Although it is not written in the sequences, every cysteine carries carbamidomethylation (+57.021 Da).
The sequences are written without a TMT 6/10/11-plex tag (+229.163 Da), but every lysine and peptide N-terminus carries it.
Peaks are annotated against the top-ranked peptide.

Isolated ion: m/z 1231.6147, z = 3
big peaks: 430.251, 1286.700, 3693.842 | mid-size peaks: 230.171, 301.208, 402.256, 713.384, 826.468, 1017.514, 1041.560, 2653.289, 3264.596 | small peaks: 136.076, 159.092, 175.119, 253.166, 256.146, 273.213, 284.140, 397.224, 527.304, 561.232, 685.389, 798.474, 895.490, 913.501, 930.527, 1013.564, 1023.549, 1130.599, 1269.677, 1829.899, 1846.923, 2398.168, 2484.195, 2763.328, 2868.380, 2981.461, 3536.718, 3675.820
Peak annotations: {"y1+ +R": 175.119, "y10+": 1017.514, "y12+ +IR": 1286.700, "y25+": 2484.195, "b1+ +A": 301.208, "b2+ +E": 430.251, "b3+ +P": 527.304, "b4+ +W": 713.384, "b5+ +L": 826.468, "b6+ +S": 913.501, "b7+ +Q": 1041.560, "b16+": 1846.923, "y12-NH3+": 1269.677, "y28-NH3+": 2763.328, "b6-H2O+": 895.490, "b7-H2O+": 1023.549, "b16-NH3+": 1829.899, "a1+": 273.213, "a2+": 402.256, "a4+": 685.389, "a5+": 798.474, "a7+": 1013.564, "internal-PW-CO": 256.146, "internal-PW": 284.140, "internal-PWL": 397.224, "internal-PGAYGD": 561.232, "imm Y": 136.076, "imm W": 159.092, "tag ion": 230.171}
Best hit: AEPWLSQPASGSAYATPGAYGDIRPSAASWVGSR
Match probability: 90%
PTMs: only the fixed ones
Mass error: +0.0 ppm
Backbone bonds with an ion: 12 of 33
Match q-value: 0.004
Species: Homo sapiens
Residues whose order the peaks leave open: P8-A9, S10-T16, P17-D22, I23-R24, P25-S33

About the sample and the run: The specimen is from Homo sapiens. The sample: strain: iPSC line with NKX2-1 GFP and SFTPC tdTomato reporters; material: iPSC-derived alveolar epithelial type 2 cells; genotype: doxycycline-inducible KRAS G12D in AAVS1; extract: whole proteome; tmt mix: doxycycline vs vehicle. Protease: trypsin. The mass spectrometer was Q Exactive HF-X. Note that fragments of known charge are reported as if singly charged.